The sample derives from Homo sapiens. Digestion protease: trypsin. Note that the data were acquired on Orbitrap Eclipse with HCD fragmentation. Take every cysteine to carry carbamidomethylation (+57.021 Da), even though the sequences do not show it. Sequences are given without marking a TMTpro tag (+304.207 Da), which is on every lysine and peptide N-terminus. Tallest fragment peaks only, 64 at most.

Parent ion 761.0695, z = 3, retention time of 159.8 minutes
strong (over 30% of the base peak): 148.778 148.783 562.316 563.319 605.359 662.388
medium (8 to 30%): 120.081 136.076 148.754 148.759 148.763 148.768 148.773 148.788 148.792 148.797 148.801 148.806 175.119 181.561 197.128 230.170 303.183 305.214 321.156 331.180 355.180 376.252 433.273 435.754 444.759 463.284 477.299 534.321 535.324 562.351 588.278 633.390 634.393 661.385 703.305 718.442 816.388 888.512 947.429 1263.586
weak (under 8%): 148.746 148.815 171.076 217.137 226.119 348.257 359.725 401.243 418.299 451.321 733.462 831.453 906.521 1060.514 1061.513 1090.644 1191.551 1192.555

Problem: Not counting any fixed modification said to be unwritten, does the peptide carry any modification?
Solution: No, none to report.

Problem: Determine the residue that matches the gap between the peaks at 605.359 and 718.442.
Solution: With a residue mass of 113.084, leucine or isoleucine (L/I) matches the gap of 113.083.

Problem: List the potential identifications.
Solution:
1) TAQLTSLAMLMLDSYYR (almost certain, 98%)

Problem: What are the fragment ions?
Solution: {"immonium Y": 136.076, "y1": 175.119, "tag ion": 305.214, "y2-NH3": 321.156, "b2": 477.299, "y4": 588.278, "b3": 605.359, "y5": 703.305, "b4": 718.442, "y6": 816.388, "b6-H2O": 888.512, "b6": 906.521, "y7": 947.429, "y8": 1060.514, "y8 13C": 1061.513, "b8": 1090.644, "y9": 1191.551, "y9 13C": 1192.555}

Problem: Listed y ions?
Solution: y1, y4, y5, y6, y7, y8 and y9.